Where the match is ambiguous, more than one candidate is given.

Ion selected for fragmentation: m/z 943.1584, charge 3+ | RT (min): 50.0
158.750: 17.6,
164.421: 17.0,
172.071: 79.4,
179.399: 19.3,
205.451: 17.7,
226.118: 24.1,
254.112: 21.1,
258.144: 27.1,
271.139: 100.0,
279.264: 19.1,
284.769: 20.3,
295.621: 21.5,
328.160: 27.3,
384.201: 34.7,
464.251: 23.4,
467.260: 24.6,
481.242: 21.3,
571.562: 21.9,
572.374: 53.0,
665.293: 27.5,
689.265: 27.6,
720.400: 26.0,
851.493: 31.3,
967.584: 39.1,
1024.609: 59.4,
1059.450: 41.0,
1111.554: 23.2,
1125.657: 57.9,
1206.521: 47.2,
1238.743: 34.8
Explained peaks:
572.374	y5
967.584	y9
1024.609	y10 +G
1125.657	y11 +T
1238.743	y12 +L
172.071	b2 +NG
271.139	b3 +V
328.160	b4 +G
665.293	b13^2
258.144	y2-NH3
254.112	b3-NH3
467.260	int(PNALA)
Ranking:
  NGVGVFDVSHMGEFLLTGPNALALIQK [0.90]
PTMs: none
Chemical formula: C128H203N33O37S
Cleavages seen: 9 of 26
Measured neutral mass: 2826.453 Da
Stretches of unproven order: N1-G2, V5-E13, F14-L15, P19-L22, A23-K27

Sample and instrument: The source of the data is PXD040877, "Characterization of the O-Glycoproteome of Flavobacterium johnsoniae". Material from Flavobacterium johnsoniae UW101 was analysed. Conditions of this sample: strain: UW101; material: soluble fraction; extract: SDS-PAGE gel bands, trypsin digest. The proteins had been digested by trypsin. Mass spectrometer: Orbitrap Fusion Lumos.